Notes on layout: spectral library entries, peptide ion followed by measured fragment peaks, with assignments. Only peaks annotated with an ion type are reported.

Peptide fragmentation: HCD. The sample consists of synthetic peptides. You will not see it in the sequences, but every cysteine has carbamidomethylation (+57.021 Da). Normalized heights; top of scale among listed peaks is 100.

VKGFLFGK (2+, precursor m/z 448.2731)
peak 120.081 / 4 Imm-F,
peak 129.102 / 81 y1-H2O,
peak 130.086 / 5 y1-NH3,
peak 147.113 / 9 y1,
peak 186.123 / 1 y2-H2O,
peak 204.134 / 7 y2,
peak 211.144 / 2 b2-NH3,
peak 228.170 / 11 b2,
peak 318.180 / 4 int. GFL,
peak 351.202 / 7 y3,
peak 390.226 / 8 y7-NH3^2,
peak 398.739 / 38 y7^2,
peak 439.270 / 2 precursor-H2O^2,
peak 439.764 / 3 precursor-NH3^2,
peak 464.286 / 5 y4,
peak 545.348 / 1 b5,
peak 611.357 / 3 y5,
peak 668.376 / 100 y6,
peak 692.413 / 2 b6,
peak 749.431 / 1 b7,
peak 796.470 / 12 y7
Confidence: 99%

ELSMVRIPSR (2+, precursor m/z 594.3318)
peak 112.087 / 3 Imm-R-NH3,
peak 158.092 / 2 y1-NH3,
peak 175.119 / 26 y1,
peak 191.085 / 2 int. SM-CO,
peak 215.139 / 28 a2,
peak 219.080 / 2 int. SM,
peak 225.124 / 4 b2-H2O,
peak 243.134 / 8 b2,
peak 312.155 / 8 b3-H2O,
peak 330.166 / 6 b3,
peak 342.179 / 6 y3-NH3,
peak 359.204 / 18 y3,
peak 364.234 / 2 y6^2,
peak 421.236 / 2 y7-NH3^2,
peak 429.753 / 3 y7^2,
peak 443.195 / 5 b4-H2O,
peak 464.754 / 2 y8-NH3^2,
peak 472.288 / 10 y4,
peak 473.269 / 7 y8^2,
peak 520.811 / 2 y9-H2O^2,
peak 521.297 / 2 y9-NH3^2,
peak 529.811 / 40 y9^2,
peak 585.328 / 100 precursor-H2O^2,
peak 611.363 / 16 y5-NH3,
peak 699.350 / 2 b6-NH3,
peak 710.431 / 14 y6-NH3,
peak 716.376 / 10 b6,
peak 801.469 / 2 a7,
peak 811.443 / 2 b7-H2O,
peak 829.466 / 4 b7,
peak 841.472 / 7 y7-NH3,
peak 928.503 / 22 y8-NH3,
peak 945.525 / 2 y8,
peak 985.550 / 5 a9,
peak 995.539 / 3 b9-H2O,
peak 1013.543 / 11 b9
Confidence: 99%

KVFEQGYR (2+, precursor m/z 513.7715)
peak 175.120 / 3 y1,
peak 210.159 / 2 b2-H2O,
peak 211.144 / 4 b2-NH3,
peak 228.171 / 16 b2,
peak 338.180 / 1 y2,
peak 375.243 / 3 b3,
peak 395.207 / 5 y3,
peak 400.190 / 2 y6^2,
peak 449.723 / 3 y7^2,
peak 504.774 / 9 precursor-H2O^2,
peak 505.261 / 100 precursor-NH3^2,
peak 523.261 / 14 y4,
peak 652.304 / 9 y5,
peak 799.374 / 61 y6,
peak 852.430 / 2 b7,
peak 898.442 / 39 y7
Confidence: 99%

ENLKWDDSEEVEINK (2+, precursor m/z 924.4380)
peak 102.054 / 6 a1,
peak 129.102 / 100 y1-H2O,
peak 130.085 / 6 y1-NH3,
peak 147.114 / 14 y1,
peak 226.083 / 16 b2-H2O,
peak 228.133 / 6 int. NL,
peak 229.117 / 7 int. EV,
peak 242.186 / 29 int. LK,
peak 244.091 / 75 b2,
peak 244.127 / 18 y2-NH3,
peak 261.156 / 63 y2,
peak 339.163 / 13 b3-H2O,
peak 357.176 / 28 b3,
peak 374.241 / 35 y3,
peak 468.245 / 7 b4-NH3,
peak 485.272 / 17 b4,
peak 503.283 / 30 y4,
peak 602.351 / 18 y5,
peak 623.760 / 9 b10^2,
peak 653.339 / 17 b5-H2O,
peak 671.353 / 18 b5,
peak 731.387 / 11 y6,
peak 737.823 / 10 b12^2,
peak 746.353 / 24 y12^2,
peak 786.373 / 7 b6,
peak 802.886 / 11 y13^2,
peak 859.908 / 8 y14^2,
peak 860.417 / 15 y14^2 isotope,
peak 901.395 / 9 b7,
peak 915.435 / 56 precursor-H2O^2,
peak 915.931 / 73 precursor-NH3^2,
peak 947.472 / 22 y8,
peak 1062.494 / 16 y9,
peak 1117.470 / 8 b9,
peak 1118.464 / 9 b9 isotope,
peak 1160.501 / 6 y10-NH3,
peak 1177.521 / 48 y10,
peak 1228.490 / 6 b10-H2O,
peak 1246.506 / 7 b10,
peak 1247.520 / 7 b10 isotope,
peak 1345.606 / 16 b11,
peak 1346.591 / 13 y11-NH3,
peak 1363.602 / 80 y11,
peak 1456.603 / 8 b12-H2O,
peak 1474.630 / 15 b12,
peak 1491.712 / 14 y12
Confidence: 99%